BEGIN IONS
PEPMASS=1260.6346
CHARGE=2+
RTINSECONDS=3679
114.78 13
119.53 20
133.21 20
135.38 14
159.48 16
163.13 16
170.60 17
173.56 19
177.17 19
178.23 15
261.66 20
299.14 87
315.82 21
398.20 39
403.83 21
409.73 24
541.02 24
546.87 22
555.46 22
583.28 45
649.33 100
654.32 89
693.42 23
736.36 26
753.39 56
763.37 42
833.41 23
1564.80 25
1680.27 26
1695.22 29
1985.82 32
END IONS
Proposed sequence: (+26.02)-SANVQGAVLWYAASVVDNPGNYAK (prob. 0.40) or other (prob. 0.60)
Measured neutral mass: 2519.255 Da
Identified fragments: 299.14 [b(3)], 398.20 [b(4)], 583.28 [b(6)], 649.33 [y(6)], 654.32 [b(7)], 736.36 [b(8)-NH3], 753.39 [b(8)], 763.37 [y(7)]

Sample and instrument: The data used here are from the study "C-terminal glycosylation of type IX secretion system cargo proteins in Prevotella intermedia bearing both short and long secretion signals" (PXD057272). This one is from Prevotella intermedia ATCC 25611 = DSM 20706. Recorded for this sample: strain: ATCC 25611; medium: brain-heart infusion and tryptic soy broth with hemin, vitamin K and cysteine; time: 24 h growth. Proteolysis was carried out with trypsin. MS/MS acquired on Orbitrap Fusion Lumos.